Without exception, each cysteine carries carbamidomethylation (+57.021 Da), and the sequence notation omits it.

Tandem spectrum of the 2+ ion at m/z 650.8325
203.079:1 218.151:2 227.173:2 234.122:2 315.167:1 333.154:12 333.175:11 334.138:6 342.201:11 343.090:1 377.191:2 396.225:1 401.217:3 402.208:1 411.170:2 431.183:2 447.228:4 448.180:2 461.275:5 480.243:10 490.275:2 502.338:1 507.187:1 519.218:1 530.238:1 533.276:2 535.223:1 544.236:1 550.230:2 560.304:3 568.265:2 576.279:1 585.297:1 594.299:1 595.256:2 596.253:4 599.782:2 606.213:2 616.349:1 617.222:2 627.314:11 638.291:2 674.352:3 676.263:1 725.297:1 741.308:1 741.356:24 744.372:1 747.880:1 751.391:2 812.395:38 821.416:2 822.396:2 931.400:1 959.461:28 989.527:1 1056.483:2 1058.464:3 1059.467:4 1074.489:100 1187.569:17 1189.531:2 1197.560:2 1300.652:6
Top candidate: LLDFANFFDAK
Chance of being right: 0.99
Error: +0.4 ppm | Matched intensity: 79% | Source protein: Nucleotide-binding universal stress protein, UspA family (SAMN05444388_101288, A0A1M5G7K8) | Species: Flavobacterium johnsoniae | Order taken from the database: A10-K11
Peak annotations: 218.151 is y2, 333.175 is y3, 480.243 is y4, 627.314 is y5, 741.356 is y6, 812.395 is y7, 959.461 is y8, 1074.489 is y9, 1187.569 is y10, 594.299 is y10++, 227.173 is b2, 342.201 is b3, 560.304 is b5, 674.352 is b6, 821.416 is b7, 315.167 is y3-H2O, 1056.483 is y9-H2O, 585.297 is y10-H2O++, 1300.652 is p, 333.154 is internal FAN, 334.138 is internal DFA, 448.180 is internal DFAN

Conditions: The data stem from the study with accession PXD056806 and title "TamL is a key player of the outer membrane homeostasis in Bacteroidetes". Biological source: Flavobacterium johnsoniae. Recorded for this sample: medium: CYE medium. The proteins were cleaved with trypsin. What were the spectra measured on? timsTOF Pro.